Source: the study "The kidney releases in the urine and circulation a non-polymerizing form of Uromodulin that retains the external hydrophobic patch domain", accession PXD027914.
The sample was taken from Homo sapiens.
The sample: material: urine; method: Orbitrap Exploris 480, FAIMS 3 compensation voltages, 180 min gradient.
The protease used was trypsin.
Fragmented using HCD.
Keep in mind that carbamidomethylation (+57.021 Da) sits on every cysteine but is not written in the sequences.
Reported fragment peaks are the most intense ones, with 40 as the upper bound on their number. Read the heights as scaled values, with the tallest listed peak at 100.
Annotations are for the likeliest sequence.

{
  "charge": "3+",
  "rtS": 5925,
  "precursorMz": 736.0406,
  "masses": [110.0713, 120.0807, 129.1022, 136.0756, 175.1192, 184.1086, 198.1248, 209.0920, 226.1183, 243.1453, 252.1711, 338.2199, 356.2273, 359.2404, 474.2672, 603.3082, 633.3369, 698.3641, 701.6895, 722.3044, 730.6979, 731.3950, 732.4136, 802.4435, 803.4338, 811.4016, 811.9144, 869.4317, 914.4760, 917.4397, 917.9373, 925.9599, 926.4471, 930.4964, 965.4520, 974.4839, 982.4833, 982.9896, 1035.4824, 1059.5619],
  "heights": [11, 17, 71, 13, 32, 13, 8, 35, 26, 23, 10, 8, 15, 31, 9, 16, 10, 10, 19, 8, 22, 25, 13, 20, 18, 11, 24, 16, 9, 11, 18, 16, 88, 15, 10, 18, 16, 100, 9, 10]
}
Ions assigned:
  175.1192 y1
  359.2404 y3
  226.1183 b2-NH3
  731.3950 y6
  243.1453 b2
  802.4435 y7
  917.9373 y16-NH3++ isotope
  982.4833 y17++
  603.3082 y5
  925.9599 y16++
  356.2273 b3
  930.4964 y8
  811.4016 y14++
  917.4397 y16-NH3++
  474.2672 y4
  1035.4824 b9
  338.2199 b3-H2O
Putative peptide: NKLNDLEDALQQAKEDLAR with a sodium ion in place of a proton (+21.982 Da) (unlocalised)
How sure: 0.90
Protein match: Keratin, type II cytoskeletal 1 (KRT1, P04264); Taxon: Homo sapiens; Neutral mass: 2205.100 Da